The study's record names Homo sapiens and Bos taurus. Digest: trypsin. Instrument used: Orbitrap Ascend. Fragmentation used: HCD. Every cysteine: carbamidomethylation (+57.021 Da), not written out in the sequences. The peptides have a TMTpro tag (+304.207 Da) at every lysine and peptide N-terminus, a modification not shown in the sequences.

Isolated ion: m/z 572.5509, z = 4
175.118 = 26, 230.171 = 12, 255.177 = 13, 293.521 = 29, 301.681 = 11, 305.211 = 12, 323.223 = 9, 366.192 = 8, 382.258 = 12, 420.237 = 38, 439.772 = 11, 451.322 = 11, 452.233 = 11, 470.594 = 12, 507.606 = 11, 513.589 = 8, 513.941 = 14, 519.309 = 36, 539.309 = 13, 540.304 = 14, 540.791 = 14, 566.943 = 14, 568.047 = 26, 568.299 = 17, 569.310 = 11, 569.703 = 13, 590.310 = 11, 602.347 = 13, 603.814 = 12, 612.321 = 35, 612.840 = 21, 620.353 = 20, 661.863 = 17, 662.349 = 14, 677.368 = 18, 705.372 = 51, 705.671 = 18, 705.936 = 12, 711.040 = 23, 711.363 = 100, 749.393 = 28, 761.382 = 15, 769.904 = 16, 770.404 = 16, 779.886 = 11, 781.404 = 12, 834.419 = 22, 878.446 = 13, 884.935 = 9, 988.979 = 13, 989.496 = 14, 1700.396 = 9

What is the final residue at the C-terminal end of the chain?
That is arginine (R).

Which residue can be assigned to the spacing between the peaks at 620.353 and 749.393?
A gap of 129.040 fits glutamate (E), residue mass 129.043.

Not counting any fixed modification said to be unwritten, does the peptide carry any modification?
No.

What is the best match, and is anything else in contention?
DVTEESVTEDDKRR
Confidence in the match: 0.99

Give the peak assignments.
175.12: y1 | 255.18: y3+++ | 293.52: y4+++ | 305.21: whole tag | 382.26: y3++ | 420.24: b1 | 439.77: y4++ | 470.59: y9+++ | 519.31: b2 | 568.05: precursor-H2O++++ | 568.30: precursor-NH3++++ | 590.31: y12+++ | 602.35: b3-H2O | 603.81: y7-NH3++ | 612.32: y7++ | 620.35: b3 | 661.86: y8++ | 705.37: y9++ | 749.39: b4 | 761.38: y10-NH3++ | 769.90: y10++ | 770.40: y10++ M+1 | 834.42: y11++ | 878.45: b5 | 884.94: y12++

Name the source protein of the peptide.
Overexpressed in colon carcinoma 1 protein (OCC1, Q8TAD7, Homo sapiens), residues 23 to 36.

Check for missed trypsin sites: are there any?
2: after K12 and R13.

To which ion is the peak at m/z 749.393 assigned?
m/z 749.393 represents b4, namely the first 4 residues (DVTE), charge 1+.

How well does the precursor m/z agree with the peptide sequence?
Calculation gives m/z 572.5560, hence an error of -8.9 ppm.